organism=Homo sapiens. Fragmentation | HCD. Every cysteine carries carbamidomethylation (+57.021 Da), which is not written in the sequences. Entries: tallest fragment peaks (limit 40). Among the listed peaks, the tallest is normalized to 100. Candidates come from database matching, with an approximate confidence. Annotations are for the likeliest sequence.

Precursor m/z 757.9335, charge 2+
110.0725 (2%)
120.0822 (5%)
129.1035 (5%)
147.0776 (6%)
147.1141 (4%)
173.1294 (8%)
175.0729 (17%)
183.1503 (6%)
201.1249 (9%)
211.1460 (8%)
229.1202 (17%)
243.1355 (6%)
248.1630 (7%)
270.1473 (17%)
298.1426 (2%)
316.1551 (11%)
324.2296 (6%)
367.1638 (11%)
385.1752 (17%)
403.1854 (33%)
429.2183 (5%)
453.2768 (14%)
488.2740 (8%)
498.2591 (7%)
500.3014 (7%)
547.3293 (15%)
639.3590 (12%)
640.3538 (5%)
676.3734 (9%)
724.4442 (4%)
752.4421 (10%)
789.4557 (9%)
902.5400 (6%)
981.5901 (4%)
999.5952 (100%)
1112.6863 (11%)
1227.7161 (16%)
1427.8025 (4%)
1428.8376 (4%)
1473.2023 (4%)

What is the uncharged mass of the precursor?
1513.852 Da, found by subtracting 1.00728 from the m/z and multiplying the difference by 2.

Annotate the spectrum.
147.1141: y1 +K; 248.1630: y2 +T; 547.3293: y4 +WL; 676.3734: y5 +E; 789.4557: y6 +L; 902.5400: y7 +L; 999.5952: y8 +P; 500.3014: y8++; 1112.6863: y9 +L; 1227.7161: y10 +D; 175.0729: b2 +SS; 403.1854: b4 +ID; 129.1035: y1-H2O; 981.5901: y8-H2O; 270.1473: b3-H2O; 385.1752: b4-H2O; 498.2591: b5-H2O; 147.0776: a2; 173.1294: internal-SI-CO; 183.1503: internal-LP-CO; 201.1249: internal-SI; 211.1460: internal-LP; 229.1202: internal-ID; 243.1355: internal-LE; 298.1426: internal-SID-H2O; 316.1551: internal-SID; 324.2296: internal-LPL; 429.2183: internal-LEW; 453.2768: internal-PLLE; 639.3590: internal-PLLEW; 752.4421: internal-PLLEWL

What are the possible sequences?
SSIDLPLLEWLTK
Certainty: secure
Also possible: none close

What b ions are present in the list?
b2 and b4.

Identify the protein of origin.
Guanine deaminase (GDA, Q9Y2T3), residues 93 to 105.

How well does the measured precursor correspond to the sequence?
The computed m/z is 757.9269; the error is therefore +8.7 ppm.